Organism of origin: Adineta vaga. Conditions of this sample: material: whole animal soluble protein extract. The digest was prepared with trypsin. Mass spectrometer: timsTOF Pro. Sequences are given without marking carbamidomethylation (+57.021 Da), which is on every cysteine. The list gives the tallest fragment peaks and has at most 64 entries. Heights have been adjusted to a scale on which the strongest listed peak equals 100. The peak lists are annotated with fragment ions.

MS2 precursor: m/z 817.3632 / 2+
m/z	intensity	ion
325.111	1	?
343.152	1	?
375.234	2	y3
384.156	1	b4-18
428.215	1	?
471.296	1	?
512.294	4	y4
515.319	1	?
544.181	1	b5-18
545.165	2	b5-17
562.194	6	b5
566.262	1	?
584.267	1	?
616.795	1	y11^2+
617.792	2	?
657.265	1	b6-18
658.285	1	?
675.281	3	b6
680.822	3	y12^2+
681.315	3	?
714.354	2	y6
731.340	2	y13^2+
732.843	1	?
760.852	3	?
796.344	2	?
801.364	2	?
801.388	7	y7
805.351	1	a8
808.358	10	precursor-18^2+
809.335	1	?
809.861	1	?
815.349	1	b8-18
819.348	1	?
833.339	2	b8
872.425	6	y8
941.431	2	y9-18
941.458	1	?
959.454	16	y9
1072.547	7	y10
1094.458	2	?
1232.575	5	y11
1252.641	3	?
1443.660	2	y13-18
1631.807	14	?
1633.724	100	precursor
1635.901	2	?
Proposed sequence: DGTQCISASSDHSIR
Conf.: 99%
Could also be: none in contention
PTMs: only the fixed ones | Calculated mass: 1632.7162 Da | Precursor error: -2.7 ppm | Intensity explained: 80% | Bonds covered: 10 of 14 | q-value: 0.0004 | Neutral mass: 1632.712 Da